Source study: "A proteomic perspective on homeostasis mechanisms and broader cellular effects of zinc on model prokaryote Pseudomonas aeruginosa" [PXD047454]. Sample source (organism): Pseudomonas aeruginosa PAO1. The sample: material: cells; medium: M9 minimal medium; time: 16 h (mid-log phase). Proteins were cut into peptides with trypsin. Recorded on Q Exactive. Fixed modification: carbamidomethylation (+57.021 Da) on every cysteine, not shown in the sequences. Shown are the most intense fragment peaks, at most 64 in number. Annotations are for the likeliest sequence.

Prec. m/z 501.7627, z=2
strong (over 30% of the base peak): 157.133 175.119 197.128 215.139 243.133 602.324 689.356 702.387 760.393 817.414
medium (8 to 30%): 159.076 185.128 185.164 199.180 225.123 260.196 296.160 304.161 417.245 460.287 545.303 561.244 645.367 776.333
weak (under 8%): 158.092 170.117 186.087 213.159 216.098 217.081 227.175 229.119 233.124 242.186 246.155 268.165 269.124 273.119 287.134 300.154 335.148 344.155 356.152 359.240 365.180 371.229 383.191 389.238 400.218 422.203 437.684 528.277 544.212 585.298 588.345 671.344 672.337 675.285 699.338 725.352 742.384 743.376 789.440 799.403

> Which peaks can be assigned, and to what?
- y1 +R, 175.119
- y2 +E, 304.161
- y3 +L, 417.245
- y4 +Q, 545.303
- y5 +G, 602.324
- y6 +S, 689.356
- y7 +A, 760.393
- b2 +EL, 243.133
- y1-NH3, 158.092
- y2-NH3, 287.134
- y3-NH3, 400.218
- y4-NH3, 528.277
- y5-NH3, 585.298
- y6-H2O, 671.344
- y6-NH3, 672.337
- y7-H2O, 742.384
- b2-H2O, 225.123
- b3-H2O, 296.160
- b4-H2O, 383.191
- a2, 215.139
- int. AS, 159.076
- int. GQ, 186.087
- int. ASG, 216.098
- int. SGQ, 273.119
- int. ASGQ, 344.155

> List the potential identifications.
ELASGQLER
Estimated confidence: very strong
Could also be: n/a
Another precursor seems to contribute: ALDGGQTLAR, 2+, precursor 501.27. Ions: b2 185.128, y2 246.155, b3 300.154, y3 359.240, y4 460.287, y5 588.345, y6 645.367, y7 702.387, y8 817.414